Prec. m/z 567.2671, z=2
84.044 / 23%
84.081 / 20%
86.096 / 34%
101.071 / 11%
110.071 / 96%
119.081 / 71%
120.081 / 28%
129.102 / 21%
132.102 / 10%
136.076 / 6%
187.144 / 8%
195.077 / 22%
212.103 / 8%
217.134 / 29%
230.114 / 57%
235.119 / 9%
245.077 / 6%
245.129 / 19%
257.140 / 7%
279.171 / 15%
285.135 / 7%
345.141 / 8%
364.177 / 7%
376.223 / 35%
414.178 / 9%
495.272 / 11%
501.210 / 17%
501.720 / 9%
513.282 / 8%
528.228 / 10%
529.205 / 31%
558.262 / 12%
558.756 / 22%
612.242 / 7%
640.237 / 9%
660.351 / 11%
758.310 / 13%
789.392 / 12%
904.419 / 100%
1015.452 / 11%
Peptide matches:
* TQDEFHPFI	0.99
Chemical formula: C53H72N12O16; Theoretical neutral mass: 1132.5189 Da; Share of listed intensity explained: 77%; Cleavages seen: 7 of 8; Measured neutral mass: 1132.520 Da
Fragment ions: y1 132.10 | y2 279.17 | y3 376.22 | y4 513.28 | y5 660.35 | y6 789.39 | y7 904.42 | b2 230.11 | b3 345.14 | b6 758.31 | b8++ 501.72 | y4-H2O 495.27 | y8-NH3 1015.45 | b2-H2O 212.10 | precursor-H2O++ 558.26 | precursor-NH3++ 558.76 | internal-PF-CO 217.13 | internal-HP 235.12 | internal-DE 245.08 | internal-PF 245.13 | internal-FH-CO 257.14 | internal-FH 285.14 | internal-EFH 414.18 | internal-DEFH 529.21 | imm E-H2O 84.04 | imm L/I 86.10 | imm Q 101.07 | imm H 110.07 | imm F 120.08

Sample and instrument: Taxon: Homo sapiens. Recorded for this sample: run type: fraction series; strain: SK-N-MC expressing HLA-A*02:01; material: cells; health: Ewing sarcoma; treatment: interferon gamma; dose: 100 IU/mL; time: 24 h; extract: HLA class I peptides (bb7.2 immunoprecipitation); fraction: 6. Which protease was used? None; the peptides were measured undigested. Tandem mass spectra were obtained on Orbitrap Fusion by means of HCD fragmentation.